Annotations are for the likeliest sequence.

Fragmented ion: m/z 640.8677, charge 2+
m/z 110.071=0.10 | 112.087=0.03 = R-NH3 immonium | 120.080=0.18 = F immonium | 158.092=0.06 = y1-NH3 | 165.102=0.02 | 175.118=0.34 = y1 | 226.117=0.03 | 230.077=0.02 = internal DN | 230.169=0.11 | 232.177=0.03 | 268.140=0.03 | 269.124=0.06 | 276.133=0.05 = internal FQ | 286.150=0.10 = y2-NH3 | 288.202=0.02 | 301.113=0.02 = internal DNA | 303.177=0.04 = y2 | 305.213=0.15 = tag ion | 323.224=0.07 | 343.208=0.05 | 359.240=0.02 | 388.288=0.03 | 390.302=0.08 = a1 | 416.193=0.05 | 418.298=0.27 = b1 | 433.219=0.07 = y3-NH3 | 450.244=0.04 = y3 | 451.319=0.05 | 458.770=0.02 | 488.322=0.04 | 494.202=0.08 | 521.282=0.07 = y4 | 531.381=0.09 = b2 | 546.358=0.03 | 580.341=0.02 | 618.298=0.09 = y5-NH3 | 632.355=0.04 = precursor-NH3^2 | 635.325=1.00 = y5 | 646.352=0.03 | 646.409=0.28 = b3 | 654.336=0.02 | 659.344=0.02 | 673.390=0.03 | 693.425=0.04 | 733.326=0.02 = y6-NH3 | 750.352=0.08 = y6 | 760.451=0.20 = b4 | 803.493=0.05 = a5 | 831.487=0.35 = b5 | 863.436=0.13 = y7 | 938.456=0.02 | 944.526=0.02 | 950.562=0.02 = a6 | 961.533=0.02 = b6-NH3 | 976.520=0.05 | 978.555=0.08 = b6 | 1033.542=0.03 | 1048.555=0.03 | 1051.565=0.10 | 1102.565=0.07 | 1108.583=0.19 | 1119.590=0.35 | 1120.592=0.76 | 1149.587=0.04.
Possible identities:
1. (tmtpro)-LLDNAFQR, confident, 99%
PTMs: a TMTpro tag on the N-terminus | Elemental formula: C51[13C]7H94N14[15N]2O16 | Mass error: -0.1 ppm | Explained intensity: 60% | Cleavages seen: 7 of 7 | From protein: Keratocan (Kera, O35367) | Position in protein: 179-186 | Taxon: Mus musculus | Precursor neutral mass: 1279.721 Da

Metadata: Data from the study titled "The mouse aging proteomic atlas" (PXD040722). The sample was taken from Mus musculus. Conditions of this sample: strain: C57BL/6J; genotype: wild type; mixed in run: ages 6, 15, 24 and 30 months. The digestion used trypsin. Recorded on Orbitrap Fusion Lumos.